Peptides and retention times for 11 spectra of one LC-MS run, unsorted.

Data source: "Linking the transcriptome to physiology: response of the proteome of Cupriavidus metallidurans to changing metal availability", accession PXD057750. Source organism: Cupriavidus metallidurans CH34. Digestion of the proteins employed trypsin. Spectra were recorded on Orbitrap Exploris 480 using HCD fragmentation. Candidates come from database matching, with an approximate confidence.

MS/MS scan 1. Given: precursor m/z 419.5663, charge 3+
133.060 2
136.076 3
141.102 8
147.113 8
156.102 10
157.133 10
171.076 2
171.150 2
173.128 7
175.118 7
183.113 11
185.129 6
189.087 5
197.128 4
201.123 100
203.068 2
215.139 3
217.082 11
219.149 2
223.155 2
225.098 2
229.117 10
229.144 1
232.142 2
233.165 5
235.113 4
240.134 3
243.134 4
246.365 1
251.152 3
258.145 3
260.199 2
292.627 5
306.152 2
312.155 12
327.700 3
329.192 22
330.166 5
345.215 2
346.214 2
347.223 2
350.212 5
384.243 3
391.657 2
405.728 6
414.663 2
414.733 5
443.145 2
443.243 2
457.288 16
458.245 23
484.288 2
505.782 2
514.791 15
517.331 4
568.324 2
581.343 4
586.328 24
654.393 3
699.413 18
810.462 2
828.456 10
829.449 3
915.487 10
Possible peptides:
1. DILSELEKPGR (confident)
Peak annotations: a2 = 201.123, y5 = 586.328, y8²⁺ = 458.245, y3 = 329.192, y6 = 699.413, y4 = 457.288, y9²⁺ = 514.791, int LSE-H2O = 312.155, int SE = 217.082, b2 = 229.117, y8 = 915.487, y7 = 828.456, y1 = 175.118, y7-H2O²⁺ = 405.728, int SE-CO = 189.087, y6²⁺ = 350.212, y7²⁺ = 414.733, int LSE = 330.166, int EL = 243.134, int EL-CO = 215.139, int EK-H2O = 240.134, int EK = 258.145, y5-H2O = 568.324, y9-H2O²⁺ = 505.782, y2 = 232.142, y4²⁺ = 229.144
RT (min): 81.0

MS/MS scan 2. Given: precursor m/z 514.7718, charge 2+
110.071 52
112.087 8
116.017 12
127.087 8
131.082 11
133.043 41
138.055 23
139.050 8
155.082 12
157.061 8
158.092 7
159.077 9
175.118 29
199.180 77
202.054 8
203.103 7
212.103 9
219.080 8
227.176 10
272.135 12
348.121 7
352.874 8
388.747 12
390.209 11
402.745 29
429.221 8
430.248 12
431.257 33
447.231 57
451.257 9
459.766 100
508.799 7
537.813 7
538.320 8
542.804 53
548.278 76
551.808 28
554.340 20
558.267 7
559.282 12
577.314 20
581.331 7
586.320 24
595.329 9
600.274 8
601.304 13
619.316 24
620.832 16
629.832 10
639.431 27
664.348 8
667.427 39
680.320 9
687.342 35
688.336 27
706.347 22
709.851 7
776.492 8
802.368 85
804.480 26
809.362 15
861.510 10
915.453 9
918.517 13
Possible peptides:
1. LIDGAEARPS (confident)
Peak annotations: y8 = 802.368, a2 = 199.180, y7 = 687.342, y5 = 559.282, b2 = 227.176, y9 = 915.453, immonium R-NH3 = 112.087, y2 = 203.103
Another precursor seems to contribute: RVLGQLHGGPSSC[Carbamidomethyl]SATGTNR, 4+, precursor 514.51. Ions: y1 = 175.118, y3 = 390.209, y4 = 447.231, y5 = 548.278, b5 = 554.340, y6 = 619.316, b6 = 667.427, y7 = 706.347, b7 = 804.480, b8 = 861.510
RT (min): 28.8

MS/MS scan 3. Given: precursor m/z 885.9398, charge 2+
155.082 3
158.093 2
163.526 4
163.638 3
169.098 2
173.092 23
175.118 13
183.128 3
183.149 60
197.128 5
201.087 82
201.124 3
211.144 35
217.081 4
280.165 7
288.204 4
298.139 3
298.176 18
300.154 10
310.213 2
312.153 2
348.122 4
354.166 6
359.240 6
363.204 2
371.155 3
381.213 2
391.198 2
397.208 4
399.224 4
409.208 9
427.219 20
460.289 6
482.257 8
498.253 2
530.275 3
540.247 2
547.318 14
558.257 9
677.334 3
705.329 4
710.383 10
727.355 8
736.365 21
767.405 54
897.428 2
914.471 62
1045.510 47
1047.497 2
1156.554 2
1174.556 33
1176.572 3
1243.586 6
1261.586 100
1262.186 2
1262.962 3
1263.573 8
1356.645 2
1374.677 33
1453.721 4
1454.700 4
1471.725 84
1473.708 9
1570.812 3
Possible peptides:
1. AEVPLSEMFGYSTALR (confident)
Peak annotations: y11 = 1261.586, y13 = 1471.725, b2 = 201.087, y8 = 914.471, int PL-CO = 183.149, y7 = 767.405, y9 = 1045.510, int PL = 211.144, y12 = 1374.677, y10 = 1174.556, a2 = 173.092, y13²⁺ = 736.365, int PLSE = 427.219, int PLS = 298.176, y5 = 547.318, y1 = 175.118, y6 = 710.383, b3 = 300.154, int PLSEM = 558.257, y13-H2O²⁺ = 727.355, int PLS-H2O = 280.165, y11-H2O = 1243.586, y3 = 359.240, y4 = 460.289, int VP = 197.128, y2 = 288.204, b4 = 397.208, int SEM = 348.122, y13-H2O = 1453.721, int PLSEMF = 705.329, int SE = 217.081, y13-NH3 = 1454.700, int LS = 201.124, y1-NH3 = 158.093, int VPL = 310.213, y10-H2O = 1156.554
RT (min): 125.2

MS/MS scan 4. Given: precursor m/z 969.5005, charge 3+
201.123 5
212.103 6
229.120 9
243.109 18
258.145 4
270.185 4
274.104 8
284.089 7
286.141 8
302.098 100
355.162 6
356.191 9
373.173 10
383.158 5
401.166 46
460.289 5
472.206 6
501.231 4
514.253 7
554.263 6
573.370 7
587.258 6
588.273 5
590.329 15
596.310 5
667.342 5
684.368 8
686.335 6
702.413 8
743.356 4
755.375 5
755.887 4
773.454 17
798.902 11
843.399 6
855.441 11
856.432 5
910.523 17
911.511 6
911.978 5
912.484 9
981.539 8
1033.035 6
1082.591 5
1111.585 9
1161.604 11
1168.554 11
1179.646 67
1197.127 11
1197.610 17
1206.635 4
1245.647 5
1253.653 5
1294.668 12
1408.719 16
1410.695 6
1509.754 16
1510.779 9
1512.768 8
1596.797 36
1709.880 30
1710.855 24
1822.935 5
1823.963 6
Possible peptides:
1. DGEVIATGVNQILSTNDPTAHAELTAIR (confident)
Peak annotations: b3 = 302.098, y11 = 1179.646, b4 = 401.166, y15 = 1596.797, y16 = 1709.880, int NQ = 243.109, y7 = 773.454, y8 = 910.523, b12 = 1197.610, y13 = 1408.719, y14 = 1509.754, y11²⁺ = 590.329, y12 = 1294.668, y16²⁺ = 855.441, y15²⁺ = 798.902, y22²⁺ = 1161.604, y23²⁺ = 1197.127, a4 = 373.173, int NQI = 356.191, int EV = 229.120, y17²⁺ M+1 = 912.484, y9 = 981.539, int GEV = 286.141, y6 = 702.413, a3 = 274.104, y5 = 573.370, b3-H2O = 284.089, b5 = 514.253, b7 = 686.335, y19²⁺ = 1033.035, y10 = 1082.591, int LS = 201.123, y14²⁺ = 755.375, y24²⁺ = 1253.653, b4-H2O = 383.158, y17 = 1822.935, y4 = 460.289, y17²⁺ = 911.978, int TGV = 258.145, b8 = 743.356
RT (min): 119.8

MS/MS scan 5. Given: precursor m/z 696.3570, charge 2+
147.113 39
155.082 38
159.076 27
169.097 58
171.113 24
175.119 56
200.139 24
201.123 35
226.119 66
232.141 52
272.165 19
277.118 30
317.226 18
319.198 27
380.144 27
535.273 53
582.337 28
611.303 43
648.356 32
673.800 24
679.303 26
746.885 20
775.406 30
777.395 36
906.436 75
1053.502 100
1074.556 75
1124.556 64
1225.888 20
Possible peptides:
1. IGPAFEEISEATK (confident)
Peak annotations: y9 = 1053.502, y8 = 906.436, int GPA = 226.119, y10 = 1124.556, int PA = 169.097, y5 = 535.273, y11²⁺ = 611.303, y1 = 147.113, int GP = 155.082, y7 = 777.395, int IS = 201.123, y6 = 648.356, int FE = 277.118, y3 = 319.198, b2 = 171.113
RT (min): 78.3

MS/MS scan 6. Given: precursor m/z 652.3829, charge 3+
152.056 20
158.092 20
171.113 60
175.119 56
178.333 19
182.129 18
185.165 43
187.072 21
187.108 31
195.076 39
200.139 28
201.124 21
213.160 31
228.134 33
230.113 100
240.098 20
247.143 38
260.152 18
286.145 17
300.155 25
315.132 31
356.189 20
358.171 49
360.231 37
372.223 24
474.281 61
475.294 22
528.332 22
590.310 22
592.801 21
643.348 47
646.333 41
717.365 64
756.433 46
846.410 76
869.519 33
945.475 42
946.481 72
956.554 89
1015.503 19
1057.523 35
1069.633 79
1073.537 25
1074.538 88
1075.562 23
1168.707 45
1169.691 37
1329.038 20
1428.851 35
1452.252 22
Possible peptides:
1. LGEQVFLVLSLLDRPQK (confident)
Peak annotations: y8 = 956.554, y9 = 1069.633, b2 = 171.113, y5 = 643.348, y6 = 756.433, y10 = 1168.707, y12 = 1428.851, y7 = 869.519, int GEQ = 315.132, b3 = 300.155, y3 = 372.223, y4 = 528.332
RT (min): 158.9

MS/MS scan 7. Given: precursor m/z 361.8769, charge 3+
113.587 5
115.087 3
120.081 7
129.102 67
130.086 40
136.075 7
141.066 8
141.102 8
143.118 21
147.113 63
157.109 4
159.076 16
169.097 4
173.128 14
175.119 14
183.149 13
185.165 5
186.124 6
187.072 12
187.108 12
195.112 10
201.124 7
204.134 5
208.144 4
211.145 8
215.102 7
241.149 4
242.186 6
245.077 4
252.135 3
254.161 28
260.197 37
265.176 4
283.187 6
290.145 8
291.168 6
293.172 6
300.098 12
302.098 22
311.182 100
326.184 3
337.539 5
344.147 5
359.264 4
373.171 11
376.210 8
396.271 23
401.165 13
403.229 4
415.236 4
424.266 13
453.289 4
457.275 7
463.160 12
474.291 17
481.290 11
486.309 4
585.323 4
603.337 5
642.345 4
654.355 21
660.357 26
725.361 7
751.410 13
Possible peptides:
1. RPGIGEDVIK (confident)
Peak annotations: b3 = 311.182, y1-H2O = 129.102, y1 = 147.113, y1-NH3 = 130.086, y2 = 260.197, b2 = 254.161, y6 = 660.357, a4 = 396.271, int GED = 302.098, y4 = 474.291, int GE-CO = 159.076, b4 = 424.266, int GEDV = 401.165, int DV-CO = 187.108, int GE = 187.072, b5 = 481.290, int DV = 215.102, b7 = 725.361, a3 = 283.187, b3-H2O = 293.172, y2-H2O = 242.186, y5 = 603.337, int EDV = 344.147, y3 = 359.264, y5-H2O = 585.323, y6-H2O = 642.345, b5²⁺ = 241.149, int ED = 245.077
RT (min): 36.7

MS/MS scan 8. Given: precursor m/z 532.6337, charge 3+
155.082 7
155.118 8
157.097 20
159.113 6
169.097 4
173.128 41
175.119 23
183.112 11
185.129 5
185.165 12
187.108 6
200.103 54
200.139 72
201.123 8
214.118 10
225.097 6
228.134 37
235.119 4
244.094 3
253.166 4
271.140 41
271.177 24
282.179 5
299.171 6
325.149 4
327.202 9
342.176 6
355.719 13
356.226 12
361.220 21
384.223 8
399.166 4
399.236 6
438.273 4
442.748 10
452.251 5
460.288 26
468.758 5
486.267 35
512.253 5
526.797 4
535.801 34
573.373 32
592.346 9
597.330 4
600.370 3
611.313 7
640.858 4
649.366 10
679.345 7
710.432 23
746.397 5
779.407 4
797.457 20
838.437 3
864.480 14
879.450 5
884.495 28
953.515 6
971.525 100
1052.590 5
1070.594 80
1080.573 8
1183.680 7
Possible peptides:
1. AAGVNIVSSSHLVSVR (confident)
Peak annotations: y9 = 971.525, y10 = 1070.594, int NI-CO = 200.139, b3 = 200.103, int GVN = 271.140, int NI = 228.134, y9²⁺ = 486.267, y10²⁺ = 535.801, y5 = 573.373, y8 = 884.495, y4 = 460.288, a4 = 271.177, y6 = 710.432, y1 = 175.119, y3 = 361.220, int GV = 157.097, y7 = 797.457, y6²⁺ = 355.719, y8²⁺ = 442.748, y12²⁺ = 649.366, int VN = 214.118, int VNI = 327.202, y11²⁺ = 592.346, int GVNI = 384.223, y11 = 1183.680, int VS-CO = 159.113, int VS = 187.108, y9-H2O = 953.515, y7²⁺ = 399.236, int AGVN = 342.176, int SH = 225.097, b4 = 299.171, y10-H2O = 1052.590, int VS-H2O = 169.097, y10-H2O²⁺ = 526.797
RT (min): 69.7

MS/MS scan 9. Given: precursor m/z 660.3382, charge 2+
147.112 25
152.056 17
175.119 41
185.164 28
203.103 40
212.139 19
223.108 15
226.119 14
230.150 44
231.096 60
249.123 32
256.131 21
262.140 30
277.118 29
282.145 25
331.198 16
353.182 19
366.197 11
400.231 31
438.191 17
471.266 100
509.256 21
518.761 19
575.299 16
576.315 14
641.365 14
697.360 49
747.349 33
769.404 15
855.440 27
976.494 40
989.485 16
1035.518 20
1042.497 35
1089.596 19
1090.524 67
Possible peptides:
1. TKTEIGDAEIDK (confident)
Peak annotations: y10 = 1090.524, b2 = 230.150, y7 = 747.349, y2 = 262.140, y1 = 147.112, b2-H2O = 212.139, y9 = 989.485, b3 = 331.198, y5 = 575.299
RT (min): 29.9

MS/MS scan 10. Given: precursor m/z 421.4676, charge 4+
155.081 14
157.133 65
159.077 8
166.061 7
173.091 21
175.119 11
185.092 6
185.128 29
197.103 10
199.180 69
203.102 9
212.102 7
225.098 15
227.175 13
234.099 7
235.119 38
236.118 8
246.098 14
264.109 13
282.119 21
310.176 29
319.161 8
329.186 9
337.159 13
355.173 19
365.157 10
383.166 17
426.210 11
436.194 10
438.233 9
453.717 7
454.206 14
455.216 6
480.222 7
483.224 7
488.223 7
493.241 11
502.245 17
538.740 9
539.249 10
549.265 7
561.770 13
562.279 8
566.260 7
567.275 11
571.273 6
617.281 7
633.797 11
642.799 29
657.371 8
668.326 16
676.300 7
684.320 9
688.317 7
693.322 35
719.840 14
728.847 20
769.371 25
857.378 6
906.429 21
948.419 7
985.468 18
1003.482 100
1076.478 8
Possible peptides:
1. ILATGSHPHTTEQYK (confident)
Peak annotations: y8 = 1003.482, a2 = 199.180, int LA-CO = 157.133, int HP = 235.119, y12²⁺ = 693.322, y2 = 310.176, y11²⁺ = 642.799, int LA = 185.128, y6 = 769.371, y7 = 906.429, int GSH = 282.119, int AT = 173.091, y13²⁺ = 728.847, y8-H2O = 985.468, int TGSH = 383.166, y8²⁺ = 502.245, y5 = 668.326, int SH = 225.098, int AT-H2O = 155.081, y13-H2O²⁺ = 719.840, y9-H2O²⁺ = 561.770, b2 = 227.175, int GSH-H2O = 264.109, y4 = 567.275, y11-H2O²⁺ = 633.797, y8-H2O²⁺ = 493.241, int SH-CO = 197.103, y12-H2O²⁺ = 684.320, int TT = 203.102, y3 = 438.233, int TG = 159.077, y7²⁺ = 453.717, y4-H2O = 549.265, int TT-H2O = 185.092
RT (min): 23.8

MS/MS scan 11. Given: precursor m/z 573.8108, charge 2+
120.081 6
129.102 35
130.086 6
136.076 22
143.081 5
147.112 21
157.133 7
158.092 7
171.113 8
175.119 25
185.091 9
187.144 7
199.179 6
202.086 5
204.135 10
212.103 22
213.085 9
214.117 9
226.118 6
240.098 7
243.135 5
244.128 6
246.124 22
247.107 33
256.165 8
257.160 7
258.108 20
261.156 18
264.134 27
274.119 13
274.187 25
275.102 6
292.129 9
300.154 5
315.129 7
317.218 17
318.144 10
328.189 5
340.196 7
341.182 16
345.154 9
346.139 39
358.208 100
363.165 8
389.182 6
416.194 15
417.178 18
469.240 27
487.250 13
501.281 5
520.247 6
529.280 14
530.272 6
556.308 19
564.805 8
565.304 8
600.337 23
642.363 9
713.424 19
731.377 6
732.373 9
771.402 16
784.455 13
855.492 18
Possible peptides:
1. QYAALLEPNK (confident)
Peak annotations: y3 = 358.208, b3-NH3 = 346.139, y1-H2O = 129.102, a2 = 264.134, y4-H2O = 469.240, y5 = 600.337, immonium Y = 136.076, int PN = 212.103, y1 = 147.112, y6 = 713.424, y2 = 261.156, b4-NH3 = 417.178, y8 = 855.492, b7-H2O = 771.402, y3-NH3 = 341.182, b4-H2O = 416.194, b5-H2O = 529.280, y4 = 487.250, y7 = 784.455, b2-H2O = 274.119, b2 = 292.129, b6-H2O = 642.363, b3-H2O = 345.154, precursor-H2O²⁺ M+1 = 565.304, precursor-H2O²⁺ = 564.805, b3 = 363.165, int AAL = 256.165, y3-H2O = 340.196, y1-NH3 = 130.086, b2-NH3 = 275.102, y2-NH3 = 244.128, int LE = 243.135, int AA = 143.081
RT (min): 53.4